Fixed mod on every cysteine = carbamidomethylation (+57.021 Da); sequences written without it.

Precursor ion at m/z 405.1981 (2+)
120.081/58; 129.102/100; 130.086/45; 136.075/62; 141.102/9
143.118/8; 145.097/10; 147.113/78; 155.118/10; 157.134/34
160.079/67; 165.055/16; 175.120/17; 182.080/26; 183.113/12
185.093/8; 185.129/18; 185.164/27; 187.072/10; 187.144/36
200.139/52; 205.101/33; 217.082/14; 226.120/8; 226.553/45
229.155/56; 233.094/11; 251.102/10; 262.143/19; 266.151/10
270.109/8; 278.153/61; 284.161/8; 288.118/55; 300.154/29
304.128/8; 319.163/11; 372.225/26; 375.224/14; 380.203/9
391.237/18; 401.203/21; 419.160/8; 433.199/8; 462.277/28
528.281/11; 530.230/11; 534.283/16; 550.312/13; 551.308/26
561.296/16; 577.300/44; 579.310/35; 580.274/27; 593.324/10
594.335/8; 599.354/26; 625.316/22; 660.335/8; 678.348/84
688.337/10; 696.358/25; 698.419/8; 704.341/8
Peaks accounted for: y1 147.113; y2 278.153; y3 391.237; y4 462.277; y5 577.300; y6 678.348; b2 233.094; b4 419.160; y1-H2O 129.102; y1-NH3 130.086; y6-H2O 660.335; a2 205.101; internal TDA-H2O 270.109; internal TDA 288.118; internal DAL 300.154; internal TDAL 401.203
Hits: {"MTDALMK": "very strong"}
PTMs: none
Elemental formula: C33H60N8O11S2
Precursor error: -0.8 ppm
Share of listed intensity explained: 39%
Bonds covered: 6 of 6
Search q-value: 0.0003
Protein match: BMP family ABC transporter substrate-binding protein (CBS1_08005, A0ABX5QT34)
Organism: Fervidobacterium changbaicum
Observed mass: 808.382 Da

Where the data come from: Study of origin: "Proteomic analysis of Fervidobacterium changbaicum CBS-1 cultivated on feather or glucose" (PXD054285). The sample was obtained from Fervidobacterium changbaicum. Recorded for this sample: strain: CBS-1; genome: CP026721. The proteins had been digested by trypsin. Mass spectrometer used: Orbitrap Exploris 480.